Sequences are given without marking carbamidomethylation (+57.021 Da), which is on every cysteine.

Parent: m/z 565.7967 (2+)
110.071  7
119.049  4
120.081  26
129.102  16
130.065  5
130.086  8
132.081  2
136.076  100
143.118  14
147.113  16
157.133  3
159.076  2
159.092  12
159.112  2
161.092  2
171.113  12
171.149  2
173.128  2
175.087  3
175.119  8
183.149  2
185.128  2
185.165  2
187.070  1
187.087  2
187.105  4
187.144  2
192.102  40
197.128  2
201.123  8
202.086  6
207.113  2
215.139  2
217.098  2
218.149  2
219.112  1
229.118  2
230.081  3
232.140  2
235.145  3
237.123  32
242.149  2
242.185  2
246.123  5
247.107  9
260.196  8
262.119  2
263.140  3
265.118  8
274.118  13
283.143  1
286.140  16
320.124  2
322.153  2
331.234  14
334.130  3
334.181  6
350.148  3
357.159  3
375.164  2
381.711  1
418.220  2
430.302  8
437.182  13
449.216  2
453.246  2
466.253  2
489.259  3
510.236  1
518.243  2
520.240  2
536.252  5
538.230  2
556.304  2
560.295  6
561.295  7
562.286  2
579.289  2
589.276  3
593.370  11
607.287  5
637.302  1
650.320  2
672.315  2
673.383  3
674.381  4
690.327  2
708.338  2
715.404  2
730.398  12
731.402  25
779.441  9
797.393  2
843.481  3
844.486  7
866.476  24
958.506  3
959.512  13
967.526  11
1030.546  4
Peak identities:
m/z 147.113: y1
m/z 260.196: y2
m/z 331.234: y3
m/z 430.302: y4
m/z 593.370: y5
m/z 779.441: y6
m/z 866.476: y7
m/z 967.526: y8
m/z 265.118: b2
m/z 538.230: b4
m/z 129.102: y1-H2O
m/z 130.086: y1-NH3
m/z 242.185: y2-H2O
m/z 381.711: y6-NH3²⁺
m/z 247.107: b2-H2O
m/z 237.123: a2
m/z 510.236: a4
m/z 143.118: int VA-CO
m/z 157.133: int AL-CO
m/z 171.113: int VA
m/z 185.128: int AL
m/z 235.145: int YV-CO
m/z 246.123: int SW-CO
m/z 263.140: int YV
m/z 274.118: int SW
m/z 322.153: int WY-CO
m/z 350.148: int WY
m/z 375.164: int TSW
m/z 437.182: int SWY
m/z 449.216: int WYV
m/z 536.252: int SWYV
m/z 136.076: immonium Y
m/z 159.092: immonium W
Interpretation: YTSWYVALK, probability 99%
Modifications: none | Molecular formula: C56H79N11O14 | Error: -1.7 ppm | Taxon: Homo sapiens

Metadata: The specimen is from Homo sapiens. Experimental condition: material: integrin adhesion complexes from keratinocytes; time: 72 h culture; extract: DTBP-crosslinked integrin adhesion complex isolation, in-gel trypsin digestion. enzyme=trypsin. Mass spectrometer: Q Exactive HF.